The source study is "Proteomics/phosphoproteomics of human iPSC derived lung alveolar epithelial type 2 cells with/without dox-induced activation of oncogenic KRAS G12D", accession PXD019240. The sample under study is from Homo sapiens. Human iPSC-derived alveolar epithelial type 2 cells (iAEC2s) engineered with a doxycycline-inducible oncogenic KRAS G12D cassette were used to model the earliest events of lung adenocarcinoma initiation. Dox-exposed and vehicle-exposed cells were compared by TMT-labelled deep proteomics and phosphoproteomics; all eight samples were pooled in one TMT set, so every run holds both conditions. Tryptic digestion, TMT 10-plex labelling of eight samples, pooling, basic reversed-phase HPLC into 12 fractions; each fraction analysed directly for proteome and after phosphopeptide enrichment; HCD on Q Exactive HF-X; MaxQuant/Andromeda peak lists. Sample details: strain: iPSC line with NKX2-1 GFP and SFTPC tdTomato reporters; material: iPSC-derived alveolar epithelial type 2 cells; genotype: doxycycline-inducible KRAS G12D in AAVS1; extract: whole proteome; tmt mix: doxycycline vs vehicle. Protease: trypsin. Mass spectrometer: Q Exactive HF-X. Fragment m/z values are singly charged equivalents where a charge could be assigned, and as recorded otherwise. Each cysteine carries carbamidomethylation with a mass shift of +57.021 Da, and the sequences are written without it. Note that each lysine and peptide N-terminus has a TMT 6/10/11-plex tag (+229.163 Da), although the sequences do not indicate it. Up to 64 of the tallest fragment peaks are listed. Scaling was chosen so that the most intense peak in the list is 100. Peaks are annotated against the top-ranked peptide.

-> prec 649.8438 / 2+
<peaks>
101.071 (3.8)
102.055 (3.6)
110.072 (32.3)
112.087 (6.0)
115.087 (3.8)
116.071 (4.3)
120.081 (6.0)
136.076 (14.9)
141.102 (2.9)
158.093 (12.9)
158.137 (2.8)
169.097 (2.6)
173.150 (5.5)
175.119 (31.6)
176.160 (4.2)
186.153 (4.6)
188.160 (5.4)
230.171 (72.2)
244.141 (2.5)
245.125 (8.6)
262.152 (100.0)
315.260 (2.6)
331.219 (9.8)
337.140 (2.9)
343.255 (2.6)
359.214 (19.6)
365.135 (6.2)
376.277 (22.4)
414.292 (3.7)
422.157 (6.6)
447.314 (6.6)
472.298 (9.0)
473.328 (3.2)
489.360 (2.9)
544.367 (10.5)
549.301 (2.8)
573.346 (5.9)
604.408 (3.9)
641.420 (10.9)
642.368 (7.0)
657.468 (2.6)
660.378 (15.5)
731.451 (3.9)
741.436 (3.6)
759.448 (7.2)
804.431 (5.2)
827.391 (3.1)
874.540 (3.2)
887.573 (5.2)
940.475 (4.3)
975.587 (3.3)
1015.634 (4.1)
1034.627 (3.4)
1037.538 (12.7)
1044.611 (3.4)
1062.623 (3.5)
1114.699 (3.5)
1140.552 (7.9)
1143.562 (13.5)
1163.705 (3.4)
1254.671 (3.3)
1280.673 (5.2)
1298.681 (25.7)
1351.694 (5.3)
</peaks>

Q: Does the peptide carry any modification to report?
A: No modifications to list.

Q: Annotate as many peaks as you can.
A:
- 102.055: immonium E
- 112.087: immonium R-NH3
- 136.076: immonium Y
- 158.093: y1-NH3
- 175.119: y1
- 230.171: cleaved tag
- 244.141: y2-H2O
- 245.125: y2-NH3
- 262.152: y2
- 331.219: a1
- 359.214: b1
- 472.298: b2
- 573.346: b3
- 642.368: b4-H2O
- 660.378: b4
- 731.451: a5
- 741.436: b5-H2O
- 759.448: b5
- 827.391: y7
- 940.475: y8
- 1037.538: b7
- 1298.681: parent

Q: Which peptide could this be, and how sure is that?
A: ELTSVYDSR, 0.99

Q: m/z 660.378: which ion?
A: It is b4 at m/z 660.378: the first 4 residues (ELTS), charge 1+.

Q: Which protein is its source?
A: Sentrin-specific protease 1 (SENP1, Q9P0U3), residues 344 to 352.

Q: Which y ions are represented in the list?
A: y1, y2, y7 and y8.